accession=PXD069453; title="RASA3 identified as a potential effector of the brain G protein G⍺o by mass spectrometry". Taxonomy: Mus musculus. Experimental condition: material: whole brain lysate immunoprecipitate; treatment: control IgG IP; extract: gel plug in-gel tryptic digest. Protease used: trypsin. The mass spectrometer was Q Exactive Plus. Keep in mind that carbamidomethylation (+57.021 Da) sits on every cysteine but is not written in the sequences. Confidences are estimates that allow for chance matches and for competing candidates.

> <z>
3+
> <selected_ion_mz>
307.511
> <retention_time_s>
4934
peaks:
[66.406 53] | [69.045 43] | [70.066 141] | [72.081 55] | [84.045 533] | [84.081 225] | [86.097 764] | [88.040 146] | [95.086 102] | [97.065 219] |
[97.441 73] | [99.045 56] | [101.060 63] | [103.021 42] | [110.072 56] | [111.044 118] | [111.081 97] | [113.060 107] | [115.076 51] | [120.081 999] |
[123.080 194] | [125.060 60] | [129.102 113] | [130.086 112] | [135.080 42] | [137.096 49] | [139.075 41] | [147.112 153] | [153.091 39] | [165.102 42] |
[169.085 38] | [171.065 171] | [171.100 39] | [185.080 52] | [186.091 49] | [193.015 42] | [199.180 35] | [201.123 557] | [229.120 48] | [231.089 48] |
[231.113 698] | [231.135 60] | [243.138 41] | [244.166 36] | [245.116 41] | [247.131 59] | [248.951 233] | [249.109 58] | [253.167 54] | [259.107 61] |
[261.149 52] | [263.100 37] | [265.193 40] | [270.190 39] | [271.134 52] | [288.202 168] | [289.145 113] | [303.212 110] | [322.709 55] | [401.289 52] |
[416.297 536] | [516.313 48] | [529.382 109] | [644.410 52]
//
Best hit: EFDLLRK
Confidence: 99%
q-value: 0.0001
Source protein: BTB/POZ domain-containing protein KCTD6 (Kctd6, Q8BNL5)
Protein positions: 85-91
Identified fragments:
- y1, 147.112
- y2, 303.212
- y3, 416.297
- y4, 529.382
- y4^2+, 265.193
- y5, 644.410
- y5^2+, 322.709
- y1-H2O, 129.102
- y1-NH3, 130.086
- b2-H2O, 259.107
- Imm-E-H2O, 84.045
- Imm-K-NH3, 84.081
- Imm-L/I, 86.097
- Imm-D, 88.040
- Imm-F, 120.081